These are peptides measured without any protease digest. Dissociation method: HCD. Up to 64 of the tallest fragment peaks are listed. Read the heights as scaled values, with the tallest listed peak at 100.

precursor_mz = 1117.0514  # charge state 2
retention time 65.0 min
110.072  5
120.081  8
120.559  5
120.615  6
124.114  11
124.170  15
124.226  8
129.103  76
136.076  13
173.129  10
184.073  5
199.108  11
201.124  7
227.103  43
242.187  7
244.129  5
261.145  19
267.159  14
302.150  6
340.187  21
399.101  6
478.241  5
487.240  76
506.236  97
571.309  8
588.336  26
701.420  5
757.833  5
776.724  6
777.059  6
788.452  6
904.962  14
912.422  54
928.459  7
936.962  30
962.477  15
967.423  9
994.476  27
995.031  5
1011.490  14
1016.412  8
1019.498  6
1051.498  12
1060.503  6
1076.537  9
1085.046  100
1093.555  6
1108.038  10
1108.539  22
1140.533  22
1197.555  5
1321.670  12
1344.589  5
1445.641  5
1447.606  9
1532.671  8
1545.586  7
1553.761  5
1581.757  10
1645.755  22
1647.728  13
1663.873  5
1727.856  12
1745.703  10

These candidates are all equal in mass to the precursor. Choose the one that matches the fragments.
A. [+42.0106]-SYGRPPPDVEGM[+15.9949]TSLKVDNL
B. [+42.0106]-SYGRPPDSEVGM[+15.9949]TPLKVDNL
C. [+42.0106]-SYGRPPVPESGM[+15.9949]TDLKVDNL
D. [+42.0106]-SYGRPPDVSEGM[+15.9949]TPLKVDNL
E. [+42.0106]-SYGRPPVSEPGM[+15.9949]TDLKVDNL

[+42.0106]-SYGRPPPDVEGM[+15.9949]TSLKVDNL (A). The b and y ion matches total 18 for A, 9 for B, 9 for C, 9 for D and 9 for E.

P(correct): 0.99
Marked peaks: y5 588.336, y6 701.420, y7 788.452, y10 1093.555, y12 1321.670, y16 1727.856, b4 506.236, b8 912.422, b9 1011.490, b10 1140.533, b11 1197.555, b12 1344.589, b13 1445.641, b14 1532.671, b15 1645.755, b17^2 936.962, b18^2 994.476, b19^2 1051.498, y5-NH3 571.309, y10-NH3 1076.537, y18-NH3^2 962.477, b14-H2O^2 757.833, b15-CH4SO 1581.757, a4 478.241, p-CH4SO^2 1085.046, p-H2O^2 1108.038, p-NH3^2 1108.539, internal SL-CO 173.129, internal SL 201.124, internal LK 242.187, imm. Y 136.076